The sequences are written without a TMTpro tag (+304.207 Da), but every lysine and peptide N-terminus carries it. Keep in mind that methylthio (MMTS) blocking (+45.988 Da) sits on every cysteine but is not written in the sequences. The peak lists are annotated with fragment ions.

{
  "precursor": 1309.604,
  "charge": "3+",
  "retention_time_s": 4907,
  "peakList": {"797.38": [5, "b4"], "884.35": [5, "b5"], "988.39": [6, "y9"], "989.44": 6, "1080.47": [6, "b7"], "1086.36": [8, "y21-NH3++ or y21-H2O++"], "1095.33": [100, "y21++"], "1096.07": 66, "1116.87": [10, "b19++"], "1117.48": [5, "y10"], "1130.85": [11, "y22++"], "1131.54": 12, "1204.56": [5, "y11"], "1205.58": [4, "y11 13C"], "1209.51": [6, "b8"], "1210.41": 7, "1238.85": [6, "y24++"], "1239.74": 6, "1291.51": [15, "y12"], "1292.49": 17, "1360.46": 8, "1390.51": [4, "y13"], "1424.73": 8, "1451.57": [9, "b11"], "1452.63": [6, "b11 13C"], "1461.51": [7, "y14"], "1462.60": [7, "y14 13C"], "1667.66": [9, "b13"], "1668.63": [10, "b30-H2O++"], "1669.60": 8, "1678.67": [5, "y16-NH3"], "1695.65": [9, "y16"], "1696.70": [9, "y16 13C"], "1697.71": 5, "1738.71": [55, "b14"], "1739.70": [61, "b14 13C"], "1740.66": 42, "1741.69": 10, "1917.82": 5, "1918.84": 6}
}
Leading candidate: ECVDSPVEGGQSEAPPSLVSFAVSSEGTEQGEDPR (probable)
Molecular formula: C157[13C]7H257N41[15N]2O64S2
Calculated mass: 3925.7794 Da
Explained intensity: 65%
Bond coverage: 14 of 34
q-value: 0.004
Protein's organism: Homo sapiens
Neutral mass: 3925.790 Da
Order not shown by the fragments: E1-D4, P6-V7, G9-Q11, S12-E13, P15-V19, S20-F21, G27-R35

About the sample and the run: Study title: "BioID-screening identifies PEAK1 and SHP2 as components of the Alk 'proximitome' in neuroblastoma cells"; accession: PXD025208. Species of origin: Homo sapiens. Conditions of this sample: strain: neuroblastoma cell line expressing inducible ALK-BirA*; material: cells; extract: streptavidin pull-down of biotinylated proteins. Enzyme used for proteolysis: trypsin. The measurements used Orbitrap Fusion Lumos as the mass spectrometer and CID for fragmentation. Expect fragment mass errors of up to 0.5 m/z.